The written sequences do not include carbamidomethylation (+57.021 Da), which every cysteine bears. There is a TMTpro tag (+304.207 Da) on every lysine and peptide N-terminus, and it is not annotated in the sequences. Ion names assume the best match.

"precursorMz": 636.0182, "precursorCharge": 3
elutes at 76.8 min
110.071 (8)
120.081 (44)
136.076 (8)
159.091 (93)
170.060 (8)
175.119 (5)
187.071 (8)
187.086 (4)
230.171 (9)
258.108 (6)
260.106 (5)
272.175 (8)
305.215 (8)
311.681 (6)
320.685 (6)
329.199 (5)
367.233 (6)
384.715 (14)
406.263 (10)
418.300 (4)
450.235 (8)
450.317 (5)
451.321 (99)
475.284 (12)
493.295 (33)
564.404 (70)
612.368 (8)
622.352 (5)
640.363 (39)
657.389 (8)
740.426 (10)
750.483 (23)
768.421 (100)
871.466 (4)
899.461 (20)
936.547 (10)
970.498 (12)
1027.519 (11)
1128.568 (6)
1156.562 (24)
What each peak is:
451.321	y1
564.404	y2
750.483	y3
936.547	y5
406.263	b1
493.295	b2
640.363	b3
768.421	b4
899.461	b5
970.498	b6
1027.519	b7
1156.562	b8
367.233	y3-NH3^2
475.284	b2-H2O
622.352	b3-H2O
612.368	a3
740.426	a4
871.466	a5
1128.568	a8
187.071	internal GE
258.108	internal AGE
260.106	internal QM
120.081	F immonium
159.091	W immonium
305.215	cleaved tag
Hits:
1) TSFQMAGEWLK | 99%
Elemental formula: C75[13C]14H138N16[15N]4O23S
Calculated mass: 1905.0316 Da
Mass error: +0.6 ppm
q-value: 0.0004
Protein: Exportin-5 (XPO5, Q9HAV4)
Location: 457-467
Order not fixed by the main ion series: none

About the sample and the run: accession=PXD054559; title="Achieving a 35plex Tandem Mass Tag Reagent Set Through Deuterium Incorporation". Derived from Homo sapiens. Recorded for this sample: material: cells. Protease used: trypsin. How were the ions fragmented? By HCD.